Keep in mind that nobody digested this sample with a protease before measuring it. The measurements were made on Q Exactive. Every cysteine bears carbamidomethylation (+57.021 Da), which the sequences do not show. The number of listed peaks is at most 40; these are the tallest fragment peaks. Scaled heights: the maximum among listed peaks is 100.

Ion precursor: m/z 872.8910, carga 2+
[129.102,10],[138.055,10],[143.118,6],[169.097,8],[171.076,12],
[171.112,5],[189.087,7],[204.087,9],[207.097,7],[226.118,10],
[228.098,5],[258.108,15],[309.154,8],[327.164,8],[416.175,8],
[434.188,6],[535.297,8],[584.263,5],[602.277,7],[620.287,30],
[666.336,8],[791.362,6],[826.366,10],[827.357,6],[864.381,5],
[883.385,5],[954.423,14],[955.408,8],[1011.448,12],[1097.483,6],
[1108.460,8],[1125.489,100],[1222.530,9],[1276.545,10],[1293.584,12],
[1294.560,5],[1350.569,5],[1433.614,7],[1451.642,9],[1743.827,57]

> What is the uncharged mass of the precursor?
Mass (neutral) 1743.767 Da, computed as (m/z − 1.00728) × 2.

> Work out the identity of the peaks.
a2 = 143.118 | int. PA = 169.097 | b2 = 171.112 | y2-H2O = 189.087 | y2 = 207.097 | int. PAG = 226.118 | int. PAGT = 327.164 | y5-H2O = 434.188 | b5 = 535.297 | y7-H2O = 602.277 | y7 = 620.287 | b6 = 666.336 | b7 = 826.366 | prec-NH3^2+ = 864.381 | b8 = 883.385 | b9 = 954.423 | b10 = 1011.448 | b11-NH3 = 1108.460 | b11 = 1125.489 | b12 = 1222.530 | b13-NH3 = 1276.545 | b13 = 1293.584 | b15 = 1451.642

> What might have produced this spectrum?
AVINHMCGAGNPAGTSST
ID confidence: near certain

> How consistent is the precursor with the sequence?
Computed m/z 872.8907, giving +0.3 ppm error.

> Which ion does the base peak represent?
At m/z 1125.489 the ion is b11, which denotes the first 11 residues (AVINHMCGAGN), charge 1+.

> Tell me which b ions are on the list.
b2, b5, b6, b7, b8, b9, b10, b11, b12, b13 and b15.

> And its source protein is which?
Pancreatic alpha-amylase 2a5 (Amy2a5, P00688), residues 112 to 129 (not unique: other genes encoding it, 2).